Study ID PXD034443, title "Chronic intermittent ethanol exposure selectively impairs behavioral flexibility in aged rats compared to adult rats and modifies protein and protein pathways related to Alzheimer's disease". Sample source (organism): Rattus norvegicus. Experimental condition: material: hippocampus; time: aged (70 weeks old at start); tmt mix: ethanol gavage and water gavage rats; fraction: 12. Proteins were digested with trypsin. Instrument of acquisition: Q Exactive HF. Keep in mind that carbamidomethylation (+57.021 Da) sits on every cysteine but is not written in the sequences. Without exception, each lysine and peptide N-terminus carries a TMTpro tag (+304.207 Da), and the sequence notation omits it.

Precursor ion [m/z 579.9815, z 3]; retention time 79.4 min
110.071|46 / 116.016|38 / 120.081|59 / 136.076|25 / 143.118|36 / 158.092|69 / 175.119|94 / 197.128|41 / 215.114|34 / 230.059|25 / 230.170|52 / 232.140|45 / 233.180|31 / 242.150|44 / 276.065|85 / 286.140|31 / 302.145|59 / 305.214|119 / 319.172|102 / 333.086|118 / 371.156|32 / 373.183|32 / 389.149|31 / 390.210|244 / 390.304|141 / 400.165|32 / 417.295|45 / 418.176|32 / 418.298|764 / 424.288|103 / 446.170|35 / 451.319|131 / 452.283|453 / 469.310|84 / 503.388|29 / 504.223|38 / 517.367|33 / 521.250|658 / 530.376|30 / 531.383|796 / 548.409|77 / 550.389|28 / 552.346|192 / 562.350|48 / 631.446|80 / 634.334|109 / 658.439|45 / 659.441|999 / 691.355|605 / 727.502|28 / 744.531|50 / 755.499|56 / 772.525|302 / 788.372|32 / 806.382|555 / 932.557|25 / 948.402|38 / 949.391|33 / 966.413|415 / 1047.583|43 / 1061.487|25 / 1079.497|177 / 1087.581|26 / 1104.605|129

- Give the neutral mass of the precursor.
  It comes to 1736.923 Da, via (m/z − 1.00728) × 3.

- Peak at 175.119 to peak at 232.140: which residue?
  They sit 57.021 apart, and that matches glycine (G) (residue mass 57.021).

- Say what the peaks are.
  175.119 y1+ +R; 232.140 y2+ +G; 319.172 y3+ +S; 390.210 y4+ +A; 521.250 y5+ +M; 634.334 y6+ +I; 691.355 y7+ +G; 806.382 y8+ +D; 966.413 y9+ +C; 1079.497 y10+ +L; 418.298 b1+ +I; 531.383 b2+ +I; 659.441 b3+ +Q; 772.525 b4+ +L; 932.557 b5+ +C; 1047.583 b6+ +D; 1104.605 b7+ +G; 158.092 y1-NH3+; 215.114 y2-NH3+; 302.145 y3-NH3+; 373.183 y4-NH3+; 504.223 y5-NH3+; 788.372 y8-H2O+; 948.402 y9-H2O+; 949.391 y9-NH3+; 1061.487 y10-H2O+; 755.499 b4-NH3+; 1087.581 b7-NH3+; 390.304 a1+; 503.388 a2+; 631.446 a3+; 744.531 a4+; 242.150 internal IQ; 276.065 internal CD; 286.140 internal DGI; 333.086 internal CDG; 389.149 internal LCD; 446.170 internal LCDG; 305.214 whole tag

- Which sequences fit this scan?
  IIQLCDGIMASGR
Match probability: 99%

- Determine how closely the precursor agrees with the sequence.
  Taking 579.9819 as the calculated m/z, the error equals -0.6 ppm.

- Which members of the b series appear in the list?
  b1, b2, b3, b4, b5, b6 and b7.

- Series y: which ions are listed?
  y1, y2, y3, y4, y5, y6, y7, y8, y9 and y10.

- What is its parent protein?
  Huntingtin (Htt, P51111), residues 1491 to 1503.